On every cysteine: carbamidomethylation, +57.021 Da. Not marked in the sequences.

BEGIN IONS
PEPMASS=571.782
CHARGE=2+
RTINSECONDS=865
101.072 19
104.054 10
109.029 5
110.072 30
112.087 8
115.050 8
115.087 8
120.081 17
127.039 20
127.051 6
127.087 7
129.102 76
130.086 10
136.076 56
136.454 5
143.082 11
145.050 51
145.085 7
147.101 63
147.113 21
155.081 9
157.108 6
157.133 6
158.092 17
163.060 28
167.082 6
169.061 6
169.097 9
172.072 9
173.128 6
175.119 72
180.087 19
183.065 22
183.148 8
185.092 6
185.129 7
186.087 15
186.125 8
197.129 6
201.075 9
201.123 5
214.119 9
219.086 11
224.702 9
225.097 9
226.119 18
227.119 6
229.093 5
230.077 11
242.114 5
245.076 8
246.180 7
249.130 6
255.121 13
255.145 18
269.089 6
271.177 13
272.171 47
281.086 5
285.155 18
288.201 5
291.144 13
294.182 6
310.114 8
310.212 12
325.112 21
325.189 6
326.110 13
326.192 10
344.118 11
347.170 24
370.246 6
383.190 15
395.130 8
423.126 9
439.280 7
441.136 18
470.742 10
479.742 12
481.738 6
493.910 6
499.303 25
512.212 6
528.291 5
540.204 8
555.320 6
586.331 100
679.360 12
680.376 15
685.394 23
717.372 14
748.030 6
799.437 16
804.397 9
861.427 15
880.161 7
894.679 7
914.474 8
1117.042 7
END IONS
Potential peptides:
1) GGGGDNVSGGLPR	0.99
PTMs: none
Chemical formula: C45H75N17O18
Cleavages seen: 9 of 12
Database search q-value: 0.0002
Observed mass: 1141.549 Da
Residues whose order the peaks leave open: G9-L11
Assignments: imm R-NH3 at 112.087, b2+ at 115.050, y1-H2O+ at 157.108, y1-NH3+ at 158.092, b3+ at 172.072, y1+ at 175.119, b4+ at 229.093, GGD internal at 230.077, y2-NH3+ at 255.145, y2+ at 272.171, y6-NH3++ at 285.155, GGLP internal at 325.189, b5-H2O+ at 326.110, b5+ at 344.118, b6-NH3+ at 441.136, y5+ at 499.303, b7-NH3+ at 540.204, y6+ at 586.331, y7+ at 685.394, y8+ at 799.437, y9+ at 914.474

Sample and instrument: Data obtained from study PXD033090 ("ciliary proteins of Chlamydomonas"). The origin of the sample is Chlamydomonas reinhardtii. Conditions of this sample: strain: 21gr (CC-1690, mt+); genotype: wild type; material: cilia. Peptides were produced with trypsin as the protease. MS instrument: Q Exactive HF | fragmentation: HCD.